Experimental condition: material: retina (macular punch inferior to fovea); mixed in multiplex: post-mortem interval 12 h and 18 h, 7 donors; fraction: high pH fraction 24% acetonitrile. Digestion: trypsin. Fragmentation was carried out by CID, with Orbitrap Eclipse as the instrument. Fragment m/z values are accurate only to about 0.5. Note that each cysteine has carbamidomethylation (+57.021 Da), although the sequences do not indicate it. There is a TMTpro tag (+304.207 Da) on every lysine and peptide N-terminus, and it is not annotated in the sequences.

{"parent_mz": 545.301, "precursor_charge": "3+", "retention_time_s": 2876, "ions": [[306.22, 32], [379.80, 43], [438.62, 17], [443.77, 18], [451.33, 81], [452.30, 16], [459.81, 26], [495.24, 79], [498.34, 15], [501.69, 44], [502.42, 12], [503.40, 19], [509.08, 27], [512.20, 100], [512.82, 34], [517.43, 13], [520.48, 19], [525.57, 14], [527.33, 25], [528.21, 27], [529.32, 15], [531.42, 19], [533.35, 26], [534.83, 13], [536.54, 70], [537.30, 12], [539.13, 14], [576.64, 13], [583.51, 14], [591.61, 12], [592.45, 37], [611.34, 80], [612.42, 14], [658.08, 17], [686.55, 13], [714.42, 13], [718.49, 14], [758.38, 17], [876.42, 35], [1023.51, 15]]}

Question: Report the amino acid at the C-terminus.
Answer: Lysine, i.e. K.

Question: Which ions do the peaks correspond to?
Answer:
- y2^2, 306.22
- y3^2, 379.80
- b5^2, 438.62
- y4^2, 443.77
- y1, 451.33
- y1+i, 452.30
- y5^2, 501.69
- b6-H2O^2, 503.40
- b6^2, 512.20
- b7^2, 592.45
- y2, 611.34
- y2+i, 612.42
- y3, 758.38
- b5, 876.42
- b6, 1023.51

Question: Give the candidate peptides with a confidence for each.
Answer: LQSDQFCK
Probability correct: 0.99
Competing matches: none close